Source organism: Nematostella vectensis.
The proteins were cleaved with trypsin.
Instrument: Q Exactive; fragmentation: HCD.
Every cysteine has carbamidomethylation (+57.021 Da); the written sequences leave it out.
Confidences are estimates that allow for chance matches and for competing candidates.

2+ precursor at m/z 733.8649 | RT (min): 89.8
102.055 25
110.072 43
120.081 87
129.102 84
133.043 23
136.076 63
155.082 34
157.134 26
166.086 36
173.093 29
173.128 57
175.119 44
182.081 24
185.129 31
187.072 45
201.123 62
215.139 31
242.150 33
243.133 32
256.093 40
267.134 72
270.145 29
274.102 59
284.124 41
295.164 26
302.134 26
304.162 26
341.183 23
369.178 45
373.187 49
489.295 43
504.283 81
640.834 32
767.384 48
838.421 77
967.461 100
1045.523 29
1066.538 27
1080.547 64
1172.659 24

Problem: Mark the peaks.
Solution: y1 +R = 175.119, y3 +KW = 489.295, y5 +YD = 767.384, y6 +A = 838.421, y7 +E = 967.461, y8 +L = 1080.547, y10++ +SL = 640.834, b2 +GE = 187.072, b3 +S = 274.102, b3-H2O = 256.093, b4-H2O = 369.178, E immonium = 102.055, Y immonium = 136.076

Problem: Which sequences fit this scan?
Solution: GESLLEAYDKWR
ID confidence: very high, 99%

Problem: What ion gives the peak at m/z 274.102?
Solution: The identity of the m/z 274.102 peak is b3: the first 3 residues (GES), charge 1+.